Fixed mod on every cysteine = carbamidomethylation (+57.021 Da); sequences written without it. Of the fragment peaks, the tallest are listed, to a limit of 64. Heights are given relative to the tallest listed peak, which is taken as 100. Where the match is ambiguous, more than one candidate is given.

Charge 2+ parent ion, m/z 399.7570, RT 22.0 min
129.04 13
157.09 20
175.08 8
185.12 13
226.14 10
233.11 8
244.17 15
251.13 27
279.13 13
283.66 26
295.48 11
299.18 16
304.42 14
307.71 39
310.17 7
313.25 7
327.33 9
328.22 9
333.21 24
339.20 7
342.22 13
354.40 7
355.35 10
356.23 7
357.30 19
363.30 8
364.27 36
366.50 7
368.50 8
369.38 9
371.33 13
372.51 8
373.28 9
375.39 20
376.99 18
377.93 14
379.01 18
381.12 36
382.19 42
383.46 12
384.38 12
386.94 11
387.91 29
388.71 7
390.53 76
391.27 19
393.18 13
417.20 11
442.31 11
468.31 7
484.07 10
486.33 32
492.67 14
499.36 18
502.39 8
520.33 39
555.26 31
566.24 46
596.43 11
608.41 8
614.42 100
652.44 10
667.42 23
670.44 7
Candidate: ALKELPK
Certainty: very high
Also possible: none in contention
Theoretical neutral mass: 797.5011 Da
Error: -2.1 ppm
Share of listed intensity explained: 38%
Bonds covered: 6 of 6
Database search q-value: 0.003
Assigned peaks: 244.17 is y2, 357.30 is y3, 486.33 is y4, 614.42 is y5, 307.71 is y5++, 364.27 is y6++, 185.12 is b2, 313.25 is b3, 442.31 is b4, 555.26 is b5, 652.44 is b6, 226.14 is y2-H2O, 339.20 is y3-H2O, 468.31 is y4-H2O, 596.43 is y5-H2O, 157.09 is a2, 390.53 is precursor-H2O++

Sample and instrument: This sample is of Staphylococcus aureus subsp. aureus str. Newman origin. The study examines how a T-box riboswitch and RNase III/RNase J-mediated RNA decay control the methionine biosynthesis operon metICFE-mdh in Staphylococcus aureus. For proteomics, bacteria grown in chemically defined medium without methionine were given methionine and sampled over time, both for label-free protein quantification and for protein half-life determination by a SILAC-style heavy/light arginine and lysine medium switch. Protein cleavage by trypsin. Tandem mass spectra were obtained by CID. Expect fragment mass errors of up to 0.5 m/z.